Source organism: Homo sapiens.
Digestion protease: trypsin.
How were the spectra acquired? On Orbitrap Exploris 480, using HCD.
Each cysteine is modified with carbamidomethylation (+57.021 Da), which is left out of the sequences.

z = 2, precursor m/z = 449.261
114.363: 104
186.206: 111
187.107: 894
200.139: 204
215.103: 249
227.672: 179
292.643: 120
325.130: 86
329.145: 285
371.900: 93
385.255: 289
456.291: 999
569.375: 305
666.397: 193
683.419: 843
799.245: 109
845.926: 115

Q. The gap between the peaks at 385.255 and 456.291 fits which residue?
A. The separation is 71.036, consistent with alanine (A) at residue mass 71.037.

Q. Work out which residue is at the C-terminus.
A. The residue is arginine (R).

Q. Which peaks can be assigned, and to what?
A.
385.255,y3 +PLR
456.291,y4 +A
569.375,y5 +I
683.419,y6 +N
215.103,b2 +DV
329.145,b3 +N
666.397,y6-NH3
187.107,a2

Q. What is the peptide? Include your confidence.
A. DVNIAPLR
Confidence: confident

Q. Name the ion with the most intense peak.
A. It is y4 at m/z 456.291: the last 4 residues (APLR), charge 1+.

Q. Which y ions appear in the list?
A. y3, y4, y5 and y6.

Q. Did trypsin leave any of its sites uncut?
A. Count: 0.